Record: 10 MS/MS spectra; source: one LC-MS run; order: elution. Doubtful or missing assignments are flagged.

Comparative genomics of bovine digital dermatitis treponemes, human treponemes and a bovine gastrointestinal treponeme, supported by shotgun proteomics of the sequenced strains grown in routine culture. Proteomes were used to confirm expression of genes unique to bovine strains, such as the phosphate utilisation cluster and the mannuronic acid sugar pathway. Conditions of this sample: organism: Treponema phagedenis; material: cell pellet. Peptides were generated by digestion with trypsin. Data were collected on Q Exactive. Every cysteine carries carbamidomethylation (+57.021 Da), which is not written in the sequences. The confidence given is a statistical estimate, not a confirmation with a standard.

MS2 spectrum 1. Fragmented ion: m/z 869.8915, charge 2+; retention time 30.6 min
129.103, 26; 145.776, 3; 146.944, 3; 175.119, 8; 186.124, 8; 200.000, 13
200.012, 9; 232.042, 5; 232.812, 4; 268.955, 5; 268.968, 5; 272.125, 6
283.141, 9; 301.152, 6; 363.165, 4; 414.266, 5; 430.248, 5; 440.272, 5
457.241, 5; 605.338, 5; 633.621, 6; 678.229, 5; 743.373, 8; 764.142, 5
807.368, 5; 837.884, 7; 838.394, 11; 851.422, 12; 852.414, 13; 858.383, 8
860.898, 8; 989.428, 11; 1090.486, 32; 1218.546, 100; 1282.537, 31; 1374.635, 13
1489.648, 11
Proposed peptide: GKDGVGATMDNM(+15.99)ELER
Probability: 0.85
Matched intensity: 53%
Backbone bonds with an ion: 5 of 15
Precursor neutral mass: 1737.768 Da
Marked peaks:
175.119 → y_1
186.124 → b_2
283.141 → b_3-H2O
301.152 → b_3
457.241 → b_5
743.373 → y_6-CH4SO
807.368 → y_6
1090.486 → y_9-CH4SO
1218.546 → y_11-CH4SO
1282.537 → y_11
1374.635 → y_13-CH4SO

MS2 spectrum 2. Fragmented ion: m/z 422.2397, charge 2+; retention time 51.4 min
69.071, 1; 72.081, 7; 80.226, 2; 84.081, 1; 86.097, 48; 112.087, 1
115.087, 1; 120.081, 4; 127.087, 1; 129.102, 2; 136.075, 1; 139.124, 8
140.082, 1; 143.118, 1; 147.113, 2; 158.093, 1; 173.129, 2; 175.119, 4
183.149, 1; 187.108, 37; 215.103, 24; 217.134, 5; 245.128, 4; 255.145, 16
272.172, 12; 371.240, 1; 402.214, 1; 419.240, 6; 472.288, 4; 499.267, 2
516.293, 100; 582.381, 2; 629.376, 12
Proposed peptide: DVIPFPR
Probability: 0.99
Matched intensity: 90%
Backbone bonds with an ion: 5 of 6
Precursor neutral mass: 842.465 Da
Marked peaks:
72.081 → imm(V)
86.097 → imm(L/I)
112.087 → imm(R-NH3)
120.081 → imm(F)
158.093 → y_1-NH3
175.119 → y_1
187.108 → a_2
215.103 → b_2
217.134 → PF-CO internal
245.128 → PF internal
255.145 → y_2-NH3
272.172 → y_2
402.214 → y_3-NH3
419.240 → y_3
499.267 → y_4-NH3
516.293 → y_4
629.376 → y_5

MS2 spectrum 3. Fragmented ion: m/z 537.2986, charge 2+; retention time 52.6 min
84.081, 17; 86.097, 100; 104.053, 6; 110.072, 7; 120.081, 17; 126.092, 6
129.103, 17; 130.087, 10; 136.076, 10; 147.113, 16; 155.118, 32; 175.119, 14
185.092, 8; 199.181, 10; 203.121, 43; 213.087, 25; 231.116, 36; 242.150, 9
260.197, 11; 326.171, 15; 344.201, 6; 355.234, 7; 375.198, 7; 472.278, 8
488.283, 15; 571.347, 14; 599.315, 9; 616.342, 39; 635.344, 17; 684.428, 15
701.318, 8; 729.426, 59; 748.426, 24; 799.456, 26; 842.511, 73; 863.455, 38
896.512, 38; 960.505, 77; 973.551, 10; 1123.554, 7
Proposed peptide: IPDIVM(+15.99)ELK
Probability: 0.99
Matched intensity: 50%
Backbone bonds with an ion: 6 of 8
Precursor neutral mass: 1072.583 Da
Marked peaks:
84.081 → imm(K-NH3)
86.097 → imm(L/I)
104.053 → imm(M)
129.103 → y_1-H2O
130.087 → y_1-NH3
147.113 → y_1
260.197 → y_2
326.171 → b_3
472.278 → y_4-CH4SO
571.347 → y_5-CH4SO
635.344 → y_5
684.428 → y_6-CH4SO
701.318 → PDIVM(+15.99)E internal
748.426 → y_6
799.456 → y_7-CH4SO
863.455 → y_7
896.512 → y_8-CH4SO
960.505 → y_8
Probably mixed in: VMIIQLAER, 2+, precursor 536.81. Ions: y_1 175.119, b_2 231.116, b_3 344.201, y_3 375.198, y_4 488.283, y_5 616.342, y_6 729.426, y_7 842.511, y_8 973.551

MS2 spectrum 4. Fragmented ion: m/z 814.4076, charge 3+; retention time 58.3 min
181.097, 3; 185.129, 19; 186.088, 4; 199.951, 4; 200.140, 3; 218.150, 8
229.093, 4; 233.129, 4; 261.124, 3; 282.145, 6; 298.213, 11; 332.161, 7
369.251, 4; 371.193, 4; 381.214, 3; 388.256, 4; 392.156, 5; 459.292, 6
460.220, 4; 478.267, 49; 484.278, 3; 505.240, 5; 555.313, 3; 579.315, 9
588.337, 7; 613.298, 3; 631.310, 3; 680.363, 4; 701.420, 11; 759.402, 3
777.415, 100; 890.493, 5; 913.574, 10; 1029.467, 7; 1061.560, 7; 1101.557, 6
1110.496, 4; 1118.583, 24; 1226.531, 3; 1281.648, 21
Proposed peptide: LDCMVIHDAGNSSQVLIEAGIAK
Probability: 0.90
Matched intensity: 14%
Backbone bonds with an ion: 7 of 22
Precursor neutral mass: 2440.201 Da
Marked peaks:
200.140 → y_2-H2O
218.150 → y_2
388.256 → y_4
459.292 → y_5
588.337 → y_6
701.420 → y_7
913.574 → y_9
1226.531 → b_11
Probably mixed in: AIIANATGCSSIYGGNLPTTPYAK, 3+, precursor 814.08. Ions: b_2 185.129, b_3 298.213, b_4 369.251, y_3 381.214, y_4 478.267, y_5 579.315, y_6 680.363, y_7 777.415, y_8 890.493, y_10 1061.560, y_11 1118.583, y_12 1281.648

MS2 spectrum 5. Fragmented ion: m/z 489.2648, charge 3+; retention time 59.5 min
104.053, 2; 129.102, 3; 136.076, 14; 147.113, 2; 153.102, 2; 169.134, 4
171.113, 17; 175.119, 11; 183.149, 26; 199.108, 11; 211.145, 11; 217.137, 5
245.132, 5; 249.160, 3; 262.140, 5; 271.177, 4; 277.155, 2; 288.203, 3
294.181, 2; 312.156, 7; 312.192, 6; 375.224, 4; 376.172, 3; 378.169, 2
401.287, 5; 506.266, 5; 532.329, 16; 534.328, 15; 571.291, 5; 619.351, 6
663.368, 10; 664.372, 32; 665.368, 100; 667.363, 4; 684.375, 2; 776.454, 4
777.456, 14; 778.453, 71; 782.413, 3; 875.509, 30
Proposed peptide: KMPVDIYLMIDK
Probability: 0.90
Matched intensity: 11%
Backbone bonds with an ion: 7 of 11
Precursor neutral mass: 1464.773 Da
Marked peaks:
104.053 → imm(M)
129.102 → y_1-H2O
136.076 → imm(Y)
147.113 → y_1
262.140 → y_2
375.224 → y_3
506.266 → y_4
571.291 → b_5
619.351 → y_5
684.375 → b_6
782.413 → y_6
Probably mixed in: TPIMMLLR, 2+, precursor 487.78. Ions: y_1 175.119, b_2 199.108, y_2 288.203, b_3 312.192, y_3 401.287, y_4 532.329, y_5 663.368, y_6 776.454

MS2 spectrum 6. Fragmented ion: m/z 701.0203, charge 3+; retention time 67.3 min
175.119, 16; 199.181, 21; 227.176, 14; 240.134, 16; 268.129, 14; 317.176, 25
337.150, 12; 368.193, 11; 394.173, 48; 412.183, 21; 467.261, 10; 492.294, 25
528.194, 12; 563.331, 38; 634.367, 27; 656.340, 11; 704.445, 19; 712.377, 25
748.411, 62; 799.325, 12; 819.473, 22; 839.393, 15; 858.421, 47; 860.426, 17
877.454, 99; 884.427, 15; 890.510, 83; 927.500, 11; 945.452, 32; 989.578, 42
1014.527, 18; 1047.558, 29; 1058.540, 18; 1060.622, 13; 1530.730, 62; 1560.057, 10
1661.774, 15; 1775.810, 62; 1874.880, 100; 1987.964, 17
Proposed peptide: NTGNDDLSIILSPEDADALK
Probability: 0.60
Precursor neutral mass: 2100.039 Da
Marked peaks:
799.325 → b_8-H2O
858.421 → y_8
945.452 → y_9
1058.540 → y_10
Probably mixed in: LGGNAVADIIVFGR, 2+, precursor 701.40. Ions: y_1 175.119, y_6 704.445, y_7 819.473, y_8 890.510, y_9 989.578, y_10 1060.622

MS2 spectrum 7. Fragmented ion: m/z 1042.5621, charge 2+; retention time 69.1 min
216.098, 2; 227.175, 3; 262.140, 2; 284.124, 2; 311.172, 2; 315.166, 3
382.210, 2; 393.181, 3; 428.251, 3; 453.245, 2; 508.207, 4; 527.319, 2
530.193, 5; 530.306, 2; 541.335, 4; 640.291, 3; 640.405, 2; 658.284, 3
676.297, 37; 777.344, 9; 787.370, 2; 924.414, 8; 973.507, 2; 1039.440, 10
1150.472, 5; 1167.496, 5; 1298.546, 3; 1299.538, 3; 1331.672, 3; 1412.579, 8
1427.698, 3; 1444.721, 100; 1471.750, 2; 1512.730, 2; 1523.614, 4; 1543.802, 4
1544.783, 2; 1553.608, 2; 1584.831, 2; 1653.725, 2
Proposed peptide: ILVSQVPGGM(+15.99)LSNLENQLR
Probability: 0.80
Competing matches: ILVSQVP(+15.99)GGMLSNLENQLR (prob. 0.05)
Same sequence; the site is what is uncertain.
Precursor neutral mass: 2083.110 Da
Marked peaks, taking the likeliest candidate:
216.098 → SQ internal
227.175 → b_2
311.172 → VPGG internal
315.166 → VSQ internal
382.210 → QVPG internal
428.251 → LVSQ internal
530.306 → y_4
541.335 → b_5
640.405 → b_6
973.507 → y_8
1427.698 → y_13-NH3
1444.721 → y_13
1543.802 → y_14
Probably mixed in: TAANEGLFSKPVNAALQNMQDFTPADMDK, 3+, precursor 1042.17. Ions: y_2 262.140, y_3 393.181, y_4 508.207, y_6 676.297, y_7 777.344, y_8 924.414, y_9 1039.440, y_10 1167.496, y_11 1298.546, y_12 1412.579, b_15 1471.750, b_16 1584.831, y_14 1653.725

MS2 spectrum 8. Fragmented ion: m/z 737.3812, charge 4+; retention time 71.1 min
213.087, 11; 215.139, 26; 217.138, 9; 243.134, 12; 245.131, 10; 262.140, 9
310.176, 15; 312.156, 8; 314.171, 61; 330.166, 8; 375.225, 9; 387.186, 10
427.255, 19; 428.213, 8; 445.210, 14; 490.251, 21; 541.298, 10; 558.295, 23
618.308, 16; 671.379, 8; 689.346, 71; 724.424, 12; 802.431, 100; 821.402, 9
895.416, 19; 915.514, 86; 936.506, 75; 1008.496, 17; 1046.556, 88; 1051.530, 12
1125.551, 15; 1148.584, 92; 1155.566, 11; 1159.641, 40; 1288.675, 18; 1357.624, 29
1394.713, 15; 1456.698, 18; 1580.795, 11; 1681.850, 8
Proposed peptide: TLDTLGIEHEIFSDVKPDPDLSTIYK
Probability: 0.90
Matched intensity: 25%
Backbone bonds with an ion: 7 of 25
Precursor neutral mass: 2945.496 Da
Marked peaks:
215.139 → b_2
310.176 → y_2
312.156 → b_3-H2O
330.166 → b_3
387.186 → DTLG internal
724.424 → y_6
936.506 → y_8
1051.530 → y_9
1148.584 → y_10
Probably mixed in: LAELMILAQDIDK, 2+, precursor 736.91. Ions: y_2 262.140, b_3 314.171, y_3 375.225, b_4 427.255, y_4 490.251, b_5 558.295, y_5 618.308, b_6 671.379, y_6 689.346, y_7 802.431, y_8 915.514, y_9 1046.556, y_10 1159.641, y_11 1288.675

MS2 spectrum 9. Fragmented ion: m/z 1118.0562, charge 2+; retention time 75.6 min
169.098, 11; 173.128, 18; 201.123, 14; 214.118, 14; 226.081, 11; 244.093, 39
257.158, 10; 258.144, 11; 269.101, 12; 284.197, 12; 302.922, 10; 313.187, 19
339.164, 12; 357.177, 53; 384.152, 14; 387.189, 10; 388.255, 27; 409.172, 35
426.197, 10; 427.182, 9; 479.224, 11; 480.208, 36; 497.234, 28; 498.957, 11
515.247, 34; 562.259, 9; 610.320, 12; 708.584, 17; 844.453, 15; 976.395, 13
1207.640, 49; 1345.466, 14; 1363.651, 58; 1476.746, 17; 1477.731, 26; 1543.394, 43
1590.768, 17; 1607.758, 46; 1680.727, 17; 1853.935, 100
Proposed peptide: QDISAIMIDEFQDNNILQK
Probability: 0.90
Matched intensity: 41%
Backbone bonds with an ion: 7 of 18
Precursor neutral mass: 2234.098 Da
Marked peaks:
173.128 → IS-CO internal
201.123 → IS internal
226.081 → b_2-H2O
244.093 → b_2
258.144 → y_2-NH3
339.164 → b_3-H2O
357.177 → b_3
387.189 → DISA internal
388.255 → y_3
426.197 → b_4-H2O
427.182 → b_4-NH3
497.234 → b_5-H2O
515.247 → b_5
610.320 → b_6-H2O
844.453 → y_7
1363.651 → y_11
1476.746 → y_12

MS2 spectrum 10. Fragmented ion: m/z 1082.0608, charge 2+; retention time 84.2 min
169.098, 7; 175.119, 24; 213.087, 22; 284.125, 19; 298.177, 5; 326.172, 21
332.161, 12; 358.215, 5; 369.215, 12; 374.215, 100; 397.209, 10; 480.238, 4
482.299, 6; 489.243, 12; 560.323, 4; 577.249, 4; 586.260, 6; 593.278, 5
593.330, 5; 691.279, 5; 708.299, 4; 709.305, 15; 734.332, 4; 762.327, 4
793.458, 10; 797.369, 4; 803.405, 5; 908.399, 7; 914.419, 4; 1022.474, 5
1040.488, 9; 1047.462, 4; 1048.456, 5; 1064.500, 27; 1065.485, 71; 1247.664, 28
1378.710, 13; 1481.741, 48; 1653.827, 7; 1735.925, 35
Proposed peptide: APDILTAPFSFSLQDNLWK
Probability: 0.90
Matched intensity: 20%
Backbone bonds with an ion: 7 of 18
Precursor neutral mass: 2162.107 Da
Marked peaks:
169.098 → b_2
284.125 → b_3
369.215 → a_4
397.209 → b_4
560.323 → y_4
593.330 → b_6-H2O
803.405 → y_6
1481.741 → y_12
1653.827 → y_14